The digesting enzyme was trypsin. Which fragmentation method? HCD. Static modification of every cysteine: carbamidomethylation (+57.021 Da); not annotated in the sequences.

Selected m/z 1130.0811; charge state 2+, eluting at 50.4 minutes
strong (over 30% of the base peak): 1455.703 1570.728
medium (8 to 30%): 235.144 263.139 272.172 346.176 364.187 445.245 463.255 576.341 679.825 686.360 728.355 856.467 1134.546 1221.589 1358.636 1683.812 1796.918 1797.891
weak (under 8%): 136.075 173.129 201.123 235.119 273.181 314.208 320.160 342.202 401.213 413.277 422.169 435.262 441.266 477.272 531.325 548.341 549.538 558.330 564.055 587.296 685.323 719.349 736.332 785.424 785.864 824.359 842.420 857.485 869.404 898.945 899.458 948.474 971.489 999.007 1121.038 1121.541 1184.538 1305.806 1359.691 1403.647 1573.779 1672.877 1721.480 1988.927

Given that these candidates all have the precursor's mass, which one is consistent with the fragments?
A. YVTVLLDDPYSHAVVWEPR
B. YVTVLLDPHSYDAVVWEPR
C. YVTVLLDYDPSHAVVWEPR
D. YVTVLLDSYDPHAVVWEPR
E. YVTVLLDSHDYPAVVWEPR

The answer is YVTVLLDPHSYDAVVWEPR, option B. Matched b and y ion counts: 22 for A, 27 for B, 22 for C, 22 for D and 22 for E.

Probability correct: 99%
Peaks accounted for: 136.075 [imm(Y)] | 173.129 [internal VT-CO] | 201.123 [internal VT] | 235.119 [internal PH] | 235.144 [a2] | 263.139 [b2] | 272.172 [y2] | 314.208 [internal TVL] | 342.202 [internal LLD] | 346.176 [b3-H2O] | 364.187 [b3] | 401.213 [y3] | 413.277 [internal VTVL] | 435.262 [a4] | 445.245 [b4-H2O] | 463.255 [b4] | 548.341 [a5] | 558.330 [b5-H2O] | 576.341 [b5] | 587.296 [y4] | 679.825 [y11++] | 686.360 [y5] | 719.349 [y12-H2O++] | 728.355 [y12++] | 785.424 [y6] | 785.864 [y13++] | 842.420 [y14++] | 856.467 [y7] | 898.945 [y15++] | 948.474 [y16++] | 971.489 [y8] | 999.007 [y17++] | 1121.541 [precursor-NH3++] | 1134.546 [y9] | 1221.589 [y10] | 1358.636 [y11] | 1455.703 [y12] | 1570.728 [y13] | 1573.779 [b14] | 1672.877 [b15] | 1683.812 [y14] | 1796.918 [y15]